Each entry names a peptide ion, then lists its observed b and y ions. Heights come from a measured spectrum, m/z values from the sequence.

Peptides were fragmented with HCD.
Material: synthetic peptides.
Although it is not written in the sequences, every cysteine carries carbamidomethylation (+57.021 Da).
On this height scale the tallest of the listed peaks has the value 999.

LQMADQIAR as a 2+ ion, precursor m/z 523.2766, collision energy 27
175.119 82 y1+
242.150 477 b2+
246.156 38 y2+
337.185 11 y6++
359.240 26 y3+
373.190 43 b3+
402.705 22 y7++
466.735 51 y8++
487.299 71 y4+
602.326 127 y5+
673.363 297 y6+
800.397 60 b7+
804.403 999 y7+
932.462 44 y8+

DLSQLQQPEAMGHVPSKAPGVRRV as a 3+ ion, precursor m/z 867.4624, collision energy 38
229.118 761 b2+
274.187 97 y2+
316.150 162 b3+
444.209 161 b4+
533.828 419 y10++
557.293 129 b5+
583.362 80 y11++
651.891 59 y12++
680.402 116 y13++
683.431 141 y6+
745.922 101 y14++
754.468 65 y7+
781.441 295 y15++
845.962 100 y16++
894.489 999 y17++
958.518 163 y18++
1022.547 189 y19++
1066.648 408 y10+
1079.089 175 y20++
1186.634 53 y22++

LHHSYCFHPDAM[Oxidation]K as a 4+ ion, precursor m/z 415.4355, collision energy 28
147.113 227 y1+
194.608 77 b3++
251.150 251 b2+
289.136 999 y5++
319.656 77 b5++
365.185 160 y3+
388.209 270 b3+
470.197 311 y11+++
475.241 70 b4+
480.212 209 y4+
511.215 421 y8++
515.884 892 y12+++
541.735 161 b8++
577.265 502 y5+
592.747 132 y9++
636.263 198 y10++
683.293 173 b11++
704.792 118 y11++
945.404 125 b7+

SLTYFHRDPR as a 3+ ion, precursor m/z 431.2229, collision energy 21
175.119 32 y1+
201.123 201 b2+
272.172 999 y2+
302.171 31 b3+
414.217 29 y6++
495.749 83 y7++
510.749 184 b8++
546.273 675 y8++
602.815 31 y9++

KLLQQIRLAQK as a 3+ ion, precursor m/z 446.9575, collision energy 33
147.113 535 y1+
242.186 118 b2+
275.171 103 y2+
346.208 103 y3+
355.270 62 b3+
428.772 92 y7++
440.790 134 b7++
459.293 79 y4+
483.329 113 b4+
492.801 430 y8++
497.332 100 b8++
532.851 179 b9++
549.343 999 y9++
596.880 110 b10++
605.885 760 y10++
611.388 63 b5+
615.394 204 y5+
728.478 361 y6+
856.536 815 y7+
984.595 555 y8+
1097.679 56 y9+

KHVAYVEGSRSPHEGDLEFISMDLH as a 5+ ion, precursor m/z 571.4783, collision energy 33
156.077 999 y1+
258.118 9 y4++
266.161 63 b2+
269.161 218 y2+
301.634 30 y5++
358.176 13 y6++
365.230 41 b3+
384.188 107 y3+
436.267 13 b4+
483.585 6 b13+++
515.228 79 y4+
526.599 17 b14+++
545.606 12 b15+++
576.263 12 y15+++
583.948 230 b16+++
599.330 13 b5+
602.260 307 y5+
607.817 8 b11++
621.643 68 b17+++
657.307 18 y17+++
664.657 145 b18+++
713.680 28 b19+++
715.344 35 y6+
724.873 29 b13++
751.375 7 b20+++
789.395 13 b14++
862.408 10 b23+++
862.413 10 y7+
863.891 47 y15++
875.419 42 b16++
931.961 11 b17++
996.482 55 b18++

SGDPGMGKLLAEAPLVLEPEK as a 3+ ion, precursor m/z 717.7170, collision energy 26
145.061 58 b2+
147.113 30 y1+
260.088 253 b3+
276.155 10 y2+
357.140 27 b4+
373.208 179 y3+
414.162 21 b5+
414.247 4 y7++
422.205 14 b9++
462.774 990 y8++
478.747 22 b10++
498.292 146 y9++
502.251 119 y4+
514.266 55 b11++
545.202 107 b6+
562.814 5 y10++
578.787 165 b12++
598.332 6 y11++
602.224 16 b7+
614.306 234 b13++
615.335 233 y5+
662.832 51 b14++
714.403 265 y6+
719.374 40 b15++
730.319 16 b8+
768.908 38 b16++
803.974 62 y15++
827.487 133 y7+
843.403 60 b9+
869.495 24 y16++
889.971 13 b18++
898.005 59 y17++
924.540 999 y8+
938.498 14 b19++
946.532 290 y18++
956.487 78 b10+
995.577 115 y9+
1004.045 21 y19++
1027.524 72 b11+
1124.620 75 y10+
1156.567 70 b12+
1195.657 65 y11+
1227.604 206 b13+
1308.741 12 y12+

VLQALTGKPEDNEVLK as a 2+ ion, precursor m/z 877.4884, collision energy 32
147.113 299 y1+
213.160 320 b2+
260.197 460 y2+
341.218 738 b3+
359.265 139 y3+
412.255 708 b4+
472.240 11 y8++
488.308 44 y4+
525.340 171 b5+
536.288 13 y9++
564.798 16 y10++
576.817 5 b11++
602.351 258 y5+
615.322 49 y11++
626.387 92 b6+
633.838 20 b12++
671.864 72 y12++
683.409 34 b7+
698.359 92 b13++
707.383 100 y13++
717.378 99 y6+
771.412 156 y14++
811.504 58 b8+
827.954 87 y15++
846.420 27 y7+
943.473 999 y8+
1071.568 102 y9+
1128.589 390 y10+
1152.626 41 b11+
1229.637 495 y11+
1266.669 15 b12+
1342.721 184 y12+
1395.711 106 b13+
1413.758 163 y13+
1494.780 53 b14+
1541.817 21 y14+
1607.864 21 b15+

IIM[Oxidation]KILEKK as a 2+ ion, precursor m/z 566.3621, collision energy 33
147.113 693 y1+
227.175 769 b2+
275.208 949 y2+
308.199 16 b5++
374.211 461 b3+
379.760 30 y6++
404.250 265 y3+
453.278 947 y7++
493.309 16 b8++
502.306 420 b4+
509.820 999 y8++
517.334 589 y4+
615.390 330 b5+
630.419 685 y5+
728.474 133 b6+
758.513 877 y6+
857.516 185 b7+
905.549 951 y7+
985.611 44 b8+
1018.633 163 y8+

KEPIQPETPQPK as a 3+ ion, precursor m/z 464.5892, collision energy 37
147.113 89 y1+
235.142 21 y4++
244.166 999 y2+
258.145 446 b2+
298.674 24 b5++
355.198 400 b3+
372.224 202 y3+
398.714 161 y7++
468.282 802 b4+
469.277 834 y4+
570.325 466 y5+
574.801 17 b10++
596.340 158 b5+
699.367 163 y6+
796.420 620 y7+

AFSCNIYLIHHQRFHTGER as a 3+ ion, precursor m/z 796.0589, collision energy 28
175.119 180 y1+
219.113 281 b2+
584.292 157 y9++
652.821 312 y10++
709.363 326 y11++
765.905 408 y12++
847.437 999 y13++
903.979 169 y14++
961.001 558 y15++
1041.016 133 y16++
1042.008 148 b17++
1084.532 547 y17++

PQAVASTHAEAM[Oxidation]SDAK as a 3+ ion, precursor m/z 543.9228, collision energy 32
147.113 340 y1+
218.150 326 y2+
226.119 374 b2+
297.156 260 b3+
396.224 115 b4+
488.214 158 y9++
538.737 137 y10++
582.253 207 y11++
617.772 999 y12++
638.281 132 y6+
667.306 915 y13++
702.825 587 y14++
767.324 214 y7+
838.361 232 y8+
975.420 116 y9+

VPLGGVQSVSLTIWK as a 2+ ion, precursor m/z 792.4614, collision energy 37
147.113 346 y1+
197.128 760 b2+
310.213 122 b3+
333.192 999 y2+
367.234 116 b4+
424.255 363 b5+
446.276 180 y3+
523.324 89 b6+
547.324 368 y4+
651.382 72 b7+
660.408 131 y5+
738.414 218 b8+
742.927 65 y14++
747.440 304 y6+
837.483 119 b9+
846.508 74 y7+
924.515 116 b10+
933.540 316 y8+
1061.599 219 y9+
1217.689 75 y11+
1274.710 356 y12+
1387.794 104 y13+

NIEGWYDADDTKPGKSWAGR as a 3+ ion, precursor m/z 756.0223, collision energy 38
175.119 122 y1+
228.134 197 b2+
232.140 34 y2+
303.178 35 y3+
357.177 32 b3+
429.733 82 y8++
489.257 40 y4+
493.780 37 y9++
544.304 35 y10++
576.289 107 y5+
694.849 64 y13++
704.384 35 y6+
752.363 50 y14++
761.405 86 y7+
833.895 84 y15++
858.458 999 y8+
955.445 44 y17++
986.553 70 y9+
1087.601 114 y10+
1202.628 51 y11+
1317.655 40 y12+
1388.692 41 y13+
1503.719 32 y14+